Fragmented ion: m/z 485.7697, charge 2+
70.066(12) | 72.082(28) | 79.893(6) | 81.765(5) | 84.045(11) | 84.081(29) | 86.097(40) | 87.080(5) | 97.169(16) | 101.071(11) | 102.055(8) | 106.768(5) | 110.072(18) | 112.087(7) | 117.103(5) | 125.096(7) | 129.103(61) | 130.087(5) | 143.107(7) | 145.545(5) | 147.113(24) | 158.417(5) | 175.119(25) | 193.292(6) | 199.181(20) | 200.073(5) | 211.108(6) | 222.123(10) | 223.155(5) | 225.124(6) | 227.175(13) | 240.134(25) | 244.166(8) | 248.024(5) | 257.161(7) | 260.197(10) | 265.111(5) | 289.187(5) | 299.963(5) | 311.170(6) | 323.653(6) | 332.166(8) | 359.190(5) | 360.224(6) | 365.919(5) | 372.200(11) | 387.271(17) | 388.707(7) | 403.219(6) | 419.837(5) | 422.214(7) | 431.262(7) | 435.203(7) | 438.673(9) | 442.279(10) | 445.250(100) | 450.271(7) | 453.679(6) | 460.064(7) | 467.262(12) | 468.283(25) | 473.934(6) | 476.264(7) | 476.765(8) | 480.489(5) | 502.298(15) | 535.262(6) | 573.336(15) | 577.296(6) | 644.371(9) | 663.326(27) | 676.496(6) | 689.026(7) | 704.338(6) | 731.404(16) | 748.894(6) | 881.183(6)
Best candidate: [Gln->pyro-Glu]-QKSAAAAAAAK [99%]
Molecular formula: C41H71N13O14
Theoretical neutral mass: 969.5243 Da
Mass error: +0.5 ppm
Explained intensity: 28%
Bond coverage: 8 of 10
Precursor neutral mass: 969.525 Da
Stretches of unproven order: Q1-K2
Peak labels: a1 = 84.05, imm(K-NH3) = 84.08, imm(Q) = 101.07, y1-H2O = 129.10, y1-NH3 = 130.09, y1 = 147.11, b2-H2O = 222.12, b2 = 240.13, y3 = 289.19, y4 = 360.22, y5 = 431.26, prec-H2O²⁺ = 476.77, y6 = 502.30, y7 = 573.34, y8 = 644.37, y9 = 731.40

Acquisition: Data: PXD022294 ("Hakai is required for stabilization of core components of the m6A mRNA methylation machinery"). Organism of origin: Drosophila melanogaster. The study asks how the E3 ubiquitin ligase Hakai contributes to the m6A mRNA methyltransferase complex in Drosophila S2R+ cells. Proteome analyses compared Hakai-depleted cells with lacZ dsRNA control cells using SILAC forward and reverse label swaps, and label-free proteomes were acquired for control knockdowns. Sample conditions: strain: S2R+; material: cells; genotype: control knockdown (lacZ dsRNA). Protein cleavage by trypsin. The instrument in this experiment was Q Exactive Plus; ions were fragmented by HCD.